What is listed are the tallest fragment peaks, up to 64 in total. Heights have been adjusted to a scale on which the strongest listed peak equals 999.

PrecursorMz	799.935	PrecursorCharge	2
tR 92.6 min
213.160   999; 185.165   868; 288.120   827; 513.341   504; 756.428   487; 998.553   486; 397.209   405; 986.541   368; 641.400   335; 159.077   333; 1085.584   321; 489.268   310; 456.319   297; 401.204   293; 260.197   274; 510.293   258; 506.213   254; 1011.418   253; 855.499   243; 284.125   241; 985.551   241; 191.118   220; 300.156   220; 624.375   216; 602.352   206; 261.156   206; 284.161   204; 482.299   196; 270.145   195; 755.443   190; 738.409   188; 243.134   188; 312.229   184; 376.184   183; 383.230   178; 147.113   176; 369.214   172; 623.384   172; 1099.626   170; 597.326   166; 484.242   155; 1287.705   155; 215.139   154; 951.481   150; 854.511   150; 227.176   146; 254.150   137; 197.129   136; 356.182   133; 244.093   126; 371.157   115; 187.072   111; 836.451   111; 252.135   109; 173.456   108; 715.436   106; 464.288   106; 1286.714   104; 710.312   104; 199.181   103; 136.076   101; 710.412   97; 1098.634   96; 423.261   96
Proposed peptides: {"TGELLSPGEIIIDNK": 0.99}
Chemical formula: C70H119N17O25; Monoisotopic mass: 1597.8563 Da; Explained intensity: 31%; Bonds covered: 11 of 14; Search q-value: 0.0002; Species: Fusobacterium nucleatum; Observed mass: 1597.855 Da
Ions assigned:
m/z 147.113: y1
m/z 159.077: b2
m/z 261.156: y2
m/z 284.125: internal PGE
m/z 288.120: b3
m/z 300.156: internal GEL
m/z 371.157: internal SPGE
m/z 376.184: y3
m/z 397.209: internal PGEI
m/z 401.204: b4
m/z 489.268: y4
m/z 510.293: internal PGEII
m/z 602.352: y5
m/z 715.436: y6
m/z 998.553: y9
m/z 1085.584: y10

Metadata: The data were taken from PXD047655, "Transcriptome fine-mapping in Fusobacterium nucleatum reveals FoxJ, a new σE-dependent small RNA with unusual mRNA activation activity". Species: Fusobacterium nucleatum subsp. nucleatum ATCC 23726. The digest was prepared with trypsin. Setup: Orbitrap Fusion, HCD.